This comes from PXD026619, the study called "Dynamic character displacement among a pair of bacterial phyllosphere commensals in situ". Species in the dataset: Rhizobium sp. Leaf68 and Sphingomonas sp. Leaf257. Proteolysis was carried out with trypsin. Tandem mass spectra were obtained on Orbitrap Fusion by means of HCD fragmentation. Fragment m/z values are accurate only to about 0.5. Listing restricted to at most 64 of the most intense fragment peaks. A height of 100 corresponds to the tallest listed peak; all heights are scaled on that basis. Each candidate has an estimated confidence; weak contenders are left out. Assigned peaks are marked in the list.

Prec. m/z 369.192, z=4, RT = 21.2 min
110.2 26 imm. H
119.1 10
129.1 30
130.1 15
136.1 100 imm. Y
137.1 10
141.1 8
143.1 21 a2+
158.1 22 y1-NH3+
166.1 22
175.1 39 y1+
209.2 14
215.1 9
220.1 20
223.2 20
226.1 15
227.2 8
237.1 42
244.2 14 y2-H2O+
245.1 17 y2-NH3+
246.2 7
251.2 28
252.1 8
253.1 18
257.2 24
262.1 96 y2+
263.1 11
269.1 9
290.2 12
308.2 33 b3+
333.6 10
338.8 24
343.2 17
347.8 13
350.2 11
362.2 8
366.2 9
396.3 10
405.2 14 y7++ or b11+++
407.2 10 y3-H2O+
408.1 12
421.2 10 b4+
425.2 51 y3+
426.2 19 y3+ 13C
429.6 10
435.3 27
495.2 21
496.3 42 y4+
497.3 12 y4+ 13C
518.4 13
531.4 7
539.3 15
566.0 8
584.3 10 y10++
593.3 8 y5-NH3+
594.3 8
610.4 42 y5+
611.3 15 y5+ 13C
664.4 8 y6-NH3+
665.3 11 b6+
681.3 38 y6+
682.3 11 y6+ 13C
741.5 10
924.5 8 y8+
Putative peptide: AVHLEDKANAYSR - confident, 99%
Modified residues: none | Elemental formula: C63H100N20O21 | Matched intensity: 54% | Cleavages seen: 10 of 12 | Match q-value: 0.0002 | Stretches of unproven order: A1-H3